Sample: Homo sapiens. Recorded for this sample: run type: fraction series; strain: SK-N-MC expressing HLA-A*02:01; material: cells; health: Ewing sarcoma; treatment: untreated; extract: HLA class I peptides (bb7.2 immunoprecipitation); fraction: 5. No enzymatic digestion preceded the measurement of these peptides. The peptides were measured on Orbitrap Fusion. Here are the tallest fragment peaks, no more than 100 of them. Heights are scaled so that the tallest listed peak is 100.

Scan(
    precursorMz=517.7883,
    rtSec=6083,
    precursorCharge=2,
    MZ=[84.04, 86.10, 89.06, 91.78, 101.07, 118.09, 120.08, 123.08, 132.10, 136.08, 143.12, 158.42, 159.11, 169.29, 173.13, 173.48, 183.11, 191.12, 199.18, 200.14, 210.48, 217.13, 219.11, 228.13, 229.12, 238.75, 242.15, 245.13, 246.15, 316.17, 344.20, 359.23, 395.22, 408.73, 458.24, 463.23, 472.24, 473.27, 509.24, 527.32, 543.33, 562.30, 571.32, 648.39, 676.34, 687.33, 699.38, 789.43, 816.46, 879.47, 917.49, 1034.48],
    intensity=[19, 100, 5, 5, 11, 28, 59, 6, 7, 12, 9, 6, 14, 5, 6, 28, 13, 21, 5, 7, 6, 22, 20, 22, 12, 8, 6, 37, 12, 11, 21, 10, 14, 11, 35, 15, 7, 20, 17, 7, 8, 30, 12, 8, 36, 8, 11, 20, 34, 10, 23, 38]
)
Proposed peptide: FAPFVNLQV
Match confidence: confident
Competing matches: nothing close
Modifications: none
Chemical formula: C51H75N11O12
Cleavages seen: 7 of 8
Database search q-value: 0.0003
Protein: F-box/LRR-repeat protein 15 (FBXL15, Q9H469)
Observed mass: 1033.562 Da
Annotated peaks:
84.04,imm(Q-NH3)
86.10,imm(L/I)
101.07,imm(Q)
118.09,y(1)
120.08,imm(F)
191.12,a(2)
217.13,internal PF-CO
219.11,b(2)
228.13,y(2)-H2O
229.12,y(2)-NH3
242.15,internal LQ
245.13,internal PF
246.15,y(2)
316.17,b(3)
344.20,internal PFV
359.23,y(3)
458.24,internal PFVN
463.23,b(4)
473.27,y(4)
562.30,b(5)
571.32,internal PFVNL
676.34,b(6)
699.38,internal PFVNLQ
789.43,b(7)
816.46,y(7)
917.49,b(8)